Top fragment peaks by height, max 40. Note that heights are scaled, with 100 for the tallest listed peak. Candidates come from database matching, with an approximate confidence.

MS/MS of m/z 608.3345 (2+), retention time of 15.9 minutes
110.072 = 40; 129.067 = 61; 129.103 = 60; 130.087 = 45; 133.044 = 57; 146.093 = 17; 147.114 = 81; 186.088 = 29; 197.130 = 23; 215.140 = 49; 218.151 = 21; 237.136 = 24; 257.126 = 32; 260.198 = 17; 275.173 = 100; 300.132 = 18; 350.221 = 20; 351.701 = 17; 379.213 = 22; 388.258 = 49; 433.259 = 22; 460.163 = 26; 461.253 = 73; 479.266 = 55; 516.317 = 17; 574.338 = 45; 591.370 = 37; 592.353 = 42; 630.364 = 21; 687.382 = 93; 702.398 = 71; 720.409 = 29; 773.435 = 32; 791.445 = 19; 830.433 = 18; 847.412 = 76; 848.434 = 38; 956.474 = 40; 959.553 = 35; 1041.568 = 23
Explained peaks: 147.114: y1 | 260.198: y2 | 959.553: y8 | 129.067: b2 | 257.126: b3 | 956.474: b9 | 129.103: y1-H2O | 130.087: y1-NH3
Call: GAQFNRPANLK
Probability: 0.70
Alternative assignments: other (0.30)
Observed mass: 1214.654 Da

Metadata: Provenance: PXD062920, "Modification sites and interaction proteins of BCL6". Sampled organism(s): Homo sapiens. Conditions of this sample: material: BCL6 immunocomplex gel band; extract: BCL6 immunoprecipitation, in-gel trypsin digest; treatment: bait: BCL6. The digesting enzyme was trypsin. Run on Orbitrap Fusion Lumos, fragmented with HCD.